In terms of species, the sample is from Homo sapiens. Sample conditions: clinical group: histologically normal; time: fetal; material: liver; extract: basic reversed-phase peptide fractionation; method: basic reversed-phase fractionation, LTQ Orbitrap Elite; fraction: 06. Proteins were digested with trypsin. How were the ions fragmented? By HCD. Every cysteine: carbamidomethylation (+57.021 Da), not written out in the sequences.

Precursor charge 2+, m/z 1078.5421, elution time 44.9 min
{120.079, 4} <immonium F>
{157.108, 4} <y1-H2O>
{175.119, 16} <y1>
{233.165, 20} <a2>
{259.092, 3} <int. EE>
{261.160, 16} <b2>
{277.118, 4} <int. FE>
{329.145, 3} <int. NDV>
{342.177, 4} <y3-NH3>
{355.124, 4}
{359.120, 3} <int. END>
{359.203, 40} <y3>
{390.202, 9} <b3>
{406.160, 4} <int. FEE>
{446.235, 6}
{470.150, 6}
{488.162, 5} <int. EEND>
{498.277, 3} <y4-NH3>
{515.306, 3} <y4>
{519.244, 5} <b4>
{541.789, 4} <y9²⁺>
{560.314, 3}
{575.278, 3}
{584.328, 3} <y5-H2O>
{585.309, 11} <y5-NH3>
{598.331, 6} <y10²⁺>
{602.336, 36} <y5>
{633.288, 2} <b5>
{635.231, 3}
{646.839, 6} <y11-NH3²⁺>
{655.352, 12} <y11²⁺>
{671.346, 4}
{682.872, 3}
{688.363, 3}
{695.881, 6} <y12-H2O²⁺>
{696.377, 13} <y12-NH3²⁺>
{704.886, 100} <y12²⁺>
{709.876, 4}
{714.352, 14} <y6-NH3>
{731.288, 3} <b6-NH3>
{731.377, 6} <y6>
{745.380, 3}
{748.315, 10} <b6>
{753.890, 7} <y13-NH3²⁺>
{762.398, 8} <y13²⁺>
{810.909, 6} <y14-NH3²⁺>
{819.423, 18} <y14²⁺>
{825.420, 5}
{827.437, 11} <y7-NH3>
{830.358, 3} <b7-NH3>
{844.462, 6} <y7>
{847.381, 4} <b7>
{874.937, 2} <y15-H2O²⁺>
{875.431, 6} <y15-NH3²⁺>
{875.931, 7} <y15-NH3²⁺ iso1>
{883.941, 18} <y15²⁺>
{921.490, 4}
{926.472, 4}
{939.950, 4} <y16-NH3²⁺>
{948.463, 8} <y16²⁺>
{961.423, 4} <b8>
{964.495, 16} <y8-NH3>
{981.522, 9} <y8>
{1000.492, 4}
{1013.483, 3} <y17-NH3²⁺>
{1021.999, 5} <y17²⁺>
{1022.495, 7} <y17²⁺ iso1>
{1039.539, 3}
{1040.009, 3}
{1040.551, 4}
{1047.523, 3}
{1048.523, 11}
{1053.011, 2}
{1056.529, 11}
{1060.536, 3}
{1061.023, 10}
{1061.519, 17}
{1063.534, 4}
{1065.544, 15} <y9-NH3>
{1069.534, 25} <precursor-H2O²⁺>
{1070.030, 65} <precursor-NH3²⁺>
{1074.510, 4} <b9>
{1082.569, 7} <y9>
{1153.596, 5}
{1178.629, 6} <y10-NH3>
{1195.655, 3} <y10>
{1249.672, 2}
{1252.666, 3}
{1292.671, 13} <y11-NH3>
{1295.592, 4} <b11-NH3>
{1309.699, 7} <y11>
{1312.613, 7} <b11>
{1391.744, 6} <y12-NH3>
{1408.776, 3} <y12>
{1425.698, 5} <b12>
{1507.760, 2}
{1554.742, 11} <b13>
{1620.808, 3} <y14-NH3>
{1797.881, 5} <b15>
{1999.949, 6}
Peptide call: LFEENDVNLTHIESRPSR
Certainty: 0.99
Mass error: +1.8 ppm
Share of listed intensity explained: 83%
Protein: Phenylalanine-4-hydroxylase (PAH, P00439)
Residues: 54-71